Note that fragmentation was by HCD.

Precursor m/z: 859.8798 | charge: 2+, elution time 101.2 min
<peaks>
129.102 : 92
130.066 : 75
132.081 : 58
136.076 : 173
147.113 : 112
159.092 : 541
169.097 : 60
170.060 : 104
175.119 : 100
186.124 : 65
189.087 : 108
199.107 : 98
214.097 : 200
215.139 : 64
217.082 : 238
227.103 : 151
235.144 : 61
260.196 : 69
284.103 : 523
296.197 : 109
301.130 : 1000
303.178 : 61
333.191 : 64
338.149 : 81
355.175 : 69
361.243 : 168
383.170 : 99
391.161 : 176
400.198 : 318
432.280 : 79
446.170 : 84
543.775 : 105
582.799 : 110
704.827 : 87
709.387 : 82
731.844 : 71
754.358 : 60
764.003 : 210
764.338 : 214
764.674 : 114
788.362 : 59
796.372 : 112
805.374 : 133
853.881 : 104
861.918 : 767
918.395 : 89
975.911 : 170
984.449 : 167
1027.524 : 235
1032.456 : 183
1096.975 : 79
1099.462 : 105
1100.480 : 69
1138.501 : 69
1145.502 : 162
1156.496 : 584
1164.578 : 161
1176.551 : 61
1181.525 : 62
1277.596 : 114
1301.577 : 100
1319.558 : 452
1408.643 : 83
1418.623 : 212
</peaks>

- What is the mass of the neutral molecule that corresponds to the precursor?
  It is 1717.745 Da, since (m/z − 1.00728) × 2 gives that value.

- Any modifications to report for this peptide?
  Yes; carbamidomethylation on C7.

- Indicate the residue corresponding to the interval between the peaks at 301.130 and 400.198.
  Taking the difference yields 99.068, in agreement with valine (V), residue mass 99.068.

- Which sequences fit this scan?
  1) WNVYGDC[Carbamidomethyl]DNYATLK (high, 99%)

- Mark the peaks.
  129.102 (y1-H2O) | 136.076 (imm Y) | 147.113 (y1) | 159.092 (imm W) | 215.139 (TL internal) | 260.196 (y2) | 284.103 (b2-NH3) | 301.130 (b2) | 361.243 (y3) | 383.170 (b3-NH3) | 400.198 (b3) | 432.280 (y4) | 709.387 (y6) | 984.449 (y8) | 1099.462 (y9) | 1156.496 (y10) | 1319.558 (y11) | 1418.623 (y12)

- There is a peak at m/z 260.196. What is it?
  Ion y2 is the peak at m/z 260.196: the last 2 residues (LK), charge 1+.

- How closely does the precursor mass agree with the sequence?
  Taking 859.8776 as the calculated m/z, the error equals +2.6 ppm.

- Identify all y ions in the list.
  y1, y2, y3, y4, y6, y8, y9, y10, y11 and y12.